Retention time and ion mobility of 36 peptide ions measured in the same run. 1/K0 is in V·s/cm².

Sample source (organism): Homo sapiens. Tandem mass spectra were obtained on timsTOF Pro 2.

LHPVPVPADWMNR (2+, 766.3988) RT 66.5 min; 1/K0 = 1.046
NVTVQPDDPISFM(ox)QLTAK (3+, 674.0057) RT 76.5 min; 1/K0 = 0.941
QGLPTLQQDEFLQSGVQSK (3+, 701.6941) RT 74.7 min; 1/K0 = 0.975
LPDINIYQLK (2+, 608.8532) RT 76.8 min; 1/K0 = 0.951
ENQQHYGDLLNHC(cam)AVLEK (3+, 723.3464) RT 55.9 min; 1/K0 = 0.992
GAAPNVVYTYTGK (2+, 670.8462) RT 53.7 min; 1/K0 = 0.994
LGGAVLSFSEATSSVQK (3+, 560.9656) RT 69.4 min; 1/K0 = 0.871
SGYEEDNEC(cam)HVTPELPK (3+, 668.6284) RT 50.1 min; 1/K0 = 1.000
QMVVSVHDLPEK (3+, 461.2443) RT 52.8 min; 1/K0 = 0.852
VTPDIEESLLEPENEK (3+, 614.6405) RT 73.2 min; 1/K0 = 0.938
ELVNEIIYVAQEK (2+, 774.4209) RT 80.7 min; 1/K0 = 1.097
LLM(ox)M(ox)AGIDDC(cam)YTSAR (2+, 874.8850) RT 57.0 min; 1/K0 = 1.103
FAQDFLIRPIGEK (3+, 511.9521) RT 69.9 min; 1/K0 = 0.845
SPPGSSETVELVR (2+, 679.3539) RT 51.3 min; 1/K0 = 1.011
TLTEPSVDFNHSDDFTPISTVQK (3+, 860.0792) RT 73.9 min; 1/K0 = 1.003
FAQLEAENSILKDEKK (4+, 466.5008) RT 53.6 min; 1/K0 = 0.790
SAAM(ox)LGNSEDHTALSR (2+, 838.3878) RT 35.4 min; 1/K0 = 1.139
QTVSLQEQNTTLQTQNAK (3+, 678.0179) RT 47.8 min; 1/K0 = 0.987
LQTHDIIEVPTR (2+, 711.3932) RT 55.4 min; 1/K0 = 1.032
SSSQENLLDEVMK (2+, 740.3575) RT 72.7 min; 1/K0 = 1.020
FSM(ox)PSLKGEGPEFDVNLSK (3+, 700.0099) RT 68.0 min; 1/K0 = 0.888
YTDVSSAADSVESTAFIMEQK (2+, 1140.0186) RT 80.1 min; 1/K0 = 1.256
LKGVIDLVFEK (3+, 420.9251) RT 74.4 min; 1/K0 = 0.824
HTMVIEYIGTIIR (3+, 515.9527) RT 81.6 min; 1/K0 = 0.854
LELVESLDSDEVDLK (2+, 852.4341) RT 80.0 min; 1/K0 = 1.122
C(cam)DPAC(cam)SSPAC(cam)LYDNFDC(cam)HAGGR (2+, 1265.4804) RT 61.7 min; 1/K0 = 1.271
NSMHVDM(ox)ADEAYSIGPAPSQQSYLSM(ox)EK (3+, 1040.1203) RT 62.4 min; 1/K0 = 1.059
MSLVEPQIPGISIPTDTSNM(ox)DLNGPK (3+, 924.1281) RT 90.6 min; 1/K0 = 1.065
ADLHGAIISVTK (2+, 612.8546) RT 53.6 min; 1/K0 = 0.952
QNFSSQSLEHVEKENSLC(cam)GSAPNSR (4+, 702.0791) RT 51.8 min; 1/K0 = 0.952
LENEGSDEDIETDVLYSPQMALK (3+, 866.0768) RT 83.7 min; 1/K0 = 1.032
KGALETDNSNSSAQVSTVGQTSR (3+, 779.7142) RT 37.2 min; 1/K0 = 0.944
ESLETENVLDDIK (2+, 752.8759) RT 71.2 min; 1/K0 = 1.055
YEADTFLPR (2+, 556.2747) RT 59.8 min; 1/K0 = 0.909
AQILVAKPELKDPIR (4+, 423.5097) RT 58.0 min; 1/K0 = 0.832
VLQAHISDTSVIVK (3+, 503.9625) RT 56.1 min; 1/K0 = 0.838